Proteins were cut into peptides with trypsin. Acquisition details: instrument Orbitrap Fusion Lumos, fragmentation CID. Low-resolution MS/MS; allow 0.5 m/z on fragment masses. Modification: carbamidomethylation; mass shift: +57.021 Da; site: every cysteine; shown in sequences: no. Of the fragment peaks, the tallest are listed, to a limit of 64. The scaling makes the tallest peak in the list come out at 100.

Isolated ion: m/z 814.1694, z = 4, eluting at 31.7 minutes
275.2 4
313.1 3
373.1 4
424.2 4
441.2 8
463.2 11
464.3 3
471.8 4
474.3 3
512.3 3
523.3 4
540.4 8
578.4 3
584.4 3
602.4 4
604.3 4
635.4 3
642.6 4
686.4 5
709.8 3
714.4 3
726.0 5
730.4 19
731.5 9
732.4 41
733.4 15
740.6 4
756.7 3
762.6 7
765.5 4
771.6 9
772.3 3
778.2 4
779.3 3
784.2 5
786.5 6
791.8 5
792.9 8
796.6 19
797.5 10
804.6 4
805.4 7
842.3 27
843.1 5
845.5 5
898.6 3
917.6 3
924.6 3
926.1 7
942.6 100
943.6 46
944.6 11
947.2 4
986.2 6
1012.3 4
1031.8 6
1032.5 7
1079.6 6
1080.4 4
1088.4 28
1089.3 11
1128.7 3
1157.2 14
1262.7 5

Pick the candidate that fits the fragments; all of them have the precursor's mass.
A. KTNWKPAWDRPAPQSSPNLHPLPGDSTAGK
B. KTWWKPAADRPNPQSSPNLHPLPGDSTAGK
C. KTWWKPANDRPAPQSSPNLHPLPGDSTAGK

The answer is KTWWKPANDRPAPQSSPNLHPLPGDSTAGK, option C.

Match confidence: near certain, 99%
Peak assignments: y3+ 275.2, y5+ 463.2, y5+ iso1 464.3, y6+ 578.4, b4-H2O+ 584.4, b4+ 602.4, y7+ 635.4, y8-H2O+ 714.4, b5+ 730.4, b5+ iso1 731.5, y8+ 732.4, y8+ iso1 733.4, b20+++ 771.6, y25+++ 842.3, y9+ 845.5, b7+ 898.6, y10-H2O+ 924.6, b16++ 926.1, y10+ 942.6, y10+ iso1 943.6, y20++ 986.2, y11+ 1079.6, y11+ iso1 1080.4, b19++ 1088.4, y25++ 1262.7